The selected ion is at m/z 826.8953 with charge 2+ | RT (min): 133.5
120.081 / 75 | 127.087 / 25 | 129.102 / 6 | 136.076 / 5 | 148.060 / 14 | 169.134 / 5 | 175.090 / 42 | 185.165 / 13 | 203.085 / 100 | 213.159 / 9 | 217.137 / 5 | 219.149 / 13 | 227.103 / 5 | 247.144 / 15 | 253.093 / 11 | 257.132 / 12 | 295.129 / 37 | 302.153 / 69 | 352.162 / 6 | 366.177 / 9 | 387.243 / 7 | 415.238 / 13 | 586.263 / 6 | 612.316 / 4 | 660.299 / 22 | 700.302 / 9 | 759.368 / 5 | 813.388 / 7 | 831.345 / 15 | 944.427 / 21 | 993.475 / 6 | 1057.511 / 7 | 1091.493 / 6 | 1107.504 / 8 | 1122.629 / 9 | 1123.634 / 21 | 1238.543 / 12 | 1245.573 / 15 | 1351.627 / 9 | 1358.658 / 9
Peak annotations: imm F at 120.08, y1 at 148.06, a2 at 175.09, VI-CO internal at 185.17, b2 at 203.09, VI internal at 213.16, FV-CO internal at 219.15, FV internal at 247.14, HD internal at 253.09, y2 at 295.13, b3 at 302.15, VHD internal at 352.16, HDI internal at 366.18, a4 at 387.24, b4 at 415.24, y5 at 660.30, y6 at 759.37, y9 at 1107.50, y10 at 1238.54, b11 at 1245.57, y11 at 1351.63, b12 at 1358.66
First choice: AMVIMNSFVHDIFE - 99%
Modifications: none
Formula: C75H113N17O21S2
Precursor error: +1.3 ppm
Intensity explained: 74%
Organism: Nematostella vectensis
Neutral mass: 1651.776 Da
Cleavage: one end was not made by the enzyme
Order taken from the database: A1-M2, N6-F8, H10-D11

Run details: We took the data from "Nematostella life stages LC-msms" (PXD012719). Species of origin: Nematostella vectensis. Digestion was done with trypsin. Measured on Q Exactive (HCD).